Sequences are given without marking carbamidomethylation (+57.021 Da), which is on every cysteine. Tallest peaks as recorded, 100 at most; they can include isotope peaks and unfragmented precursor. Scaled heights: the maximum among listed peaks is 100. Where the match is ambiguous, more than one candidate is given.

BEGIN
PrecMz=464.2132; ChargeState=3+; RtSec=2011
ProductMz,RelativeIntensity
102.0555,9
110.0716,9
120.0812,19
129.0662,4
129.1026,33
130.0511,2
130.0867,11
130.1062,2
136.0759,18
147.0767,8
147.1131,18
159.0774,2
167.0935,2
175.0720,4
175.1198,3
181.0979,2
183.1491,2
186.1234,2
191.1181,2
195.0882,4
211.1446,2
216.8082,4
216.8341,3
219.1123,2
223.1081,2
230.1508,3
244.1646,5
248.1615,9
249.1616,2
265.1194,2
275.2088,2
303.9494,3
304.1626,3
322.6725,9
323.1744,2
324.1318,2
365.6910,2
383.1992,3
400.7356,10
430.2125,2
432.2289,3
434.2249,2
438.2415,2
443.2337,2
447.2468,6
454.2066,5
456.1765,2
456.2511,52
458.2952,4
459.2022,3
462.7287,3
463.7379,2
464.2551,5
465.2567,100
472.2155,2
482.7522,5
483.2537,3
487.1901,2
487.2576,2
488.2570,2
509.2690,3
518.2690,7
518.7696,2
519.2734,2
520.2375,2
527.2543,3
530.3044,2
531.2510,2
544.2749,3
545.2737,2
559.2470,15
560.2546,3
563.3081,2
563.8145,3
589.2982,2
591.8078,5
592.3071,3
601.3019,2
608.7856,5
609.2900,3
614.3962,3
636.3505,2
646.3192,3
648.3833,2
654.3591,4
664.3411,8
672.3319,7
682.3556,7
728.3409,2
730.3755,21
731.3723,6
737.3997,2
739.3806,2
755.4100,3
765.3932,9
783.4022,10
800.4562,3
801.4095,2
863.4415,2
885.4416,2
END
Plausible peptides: {"SSYEGHPLSEER": "secure, 99%"}
Calculated monoisotopic mass: 1389.6161 Da
Precursor mass error: +1.2 ppm
Matched intensity: 16%
From protein: Secretogranin-1 (Chgb, P16014)
Taxon: Mus musculus
Precursor neutral mass: 1389.618 Da
Residues whose order the peaks leave open: E4-G5, P7-L8, S9-E10
Assignments: 102.0555 is Imm-E, 110.0716 is Imm-H, 136.0759 is Imm-Y, 147.0767 is a2, 175.0720 is b2, 175.1198 is y1, 304.1626 is y2, 365.6910 is y6 2+, 434.2249 is y7 2+, 520.2375 is y4, 527.2543 is y9 2+, 608.7856 is y10 2+, 609.2900 is y10 2+ 13C, 730.3755 is y6, 731.3723 is y6 13C

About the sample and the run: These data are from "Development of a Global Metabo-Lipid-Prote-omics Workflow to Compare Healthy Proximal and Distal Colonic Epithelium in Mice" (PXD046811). The sample was obtained from Mus musculus. Sample details: genotype: wild type; health: healthy. The proteins had been digested by trypsin. Fragmentation: HCD; instrument: Q Exactive HF-X.